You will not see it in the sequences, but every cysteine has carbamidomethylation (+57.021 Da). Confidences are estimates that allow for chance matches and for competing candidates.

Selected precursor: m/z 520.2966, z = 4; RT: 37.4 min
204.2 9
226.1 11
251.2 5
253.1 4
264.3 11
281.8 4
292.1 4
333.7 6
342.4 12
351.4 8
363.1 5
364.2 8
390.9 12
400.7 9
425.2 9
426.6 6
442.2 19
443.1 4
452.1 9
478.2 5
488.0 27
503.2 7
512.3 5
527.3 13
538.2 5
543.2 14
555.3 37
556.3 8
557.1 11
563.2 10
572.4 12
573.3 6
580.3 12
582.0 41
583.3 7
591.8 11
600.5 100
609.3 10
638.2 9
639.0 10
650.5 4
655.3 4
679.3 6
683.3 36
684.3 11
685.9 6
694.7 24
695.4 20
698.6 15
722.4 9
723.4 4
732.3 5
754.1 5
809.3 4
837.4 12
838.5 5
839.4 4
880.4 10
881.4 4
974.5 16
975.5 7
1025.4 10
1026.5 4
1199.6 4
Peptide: DRLGIQPVPQHDIAIHLR (high)
Mods: none
Molecular formula: C92H152N30O25
Error: +1.3 ppm
Share of listed intensity explained: 48%
Bonds covered: 10 of 17
From protein: Phenolic acid decarboxylase (bsdC, P94405)
Position in protein: 172-189
Measured neutral mass: 2077.157 Da
Fragment matches: y3 (425.2), y5 (609.3), y6 (722.4), y7 (837.4), y8 (974.5), y10 (1199.6), y10++ (600.5), y10+++ (400.7), y12++ (698.6), b4 (442.2), b5 (555.3), b6 (683.3), b6++ (342.4), b7++ (390.9), b12++ (679.3), a5 (527.3), b4 iso1 (443.1), b5 iso1 (556.3), b6 iso1 (684.3), y6 iso1 (723.4), y8 iso1 (975.5)

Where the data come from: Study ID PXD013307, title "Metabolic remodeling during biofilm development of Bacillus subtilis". This sample is of Bacillus subtilis subsp. subtilis NCIB 3610 = ATCC 6051 = DSM 10 origin. Experimental condition: strain: NCIB 3610; material: pellicle biofilm cells; time: 28 h. Digestion enzyme: trypsin. The peptide ions were fragmented by HCD. The fragment scans are low resolution (about ±0.5 m/z).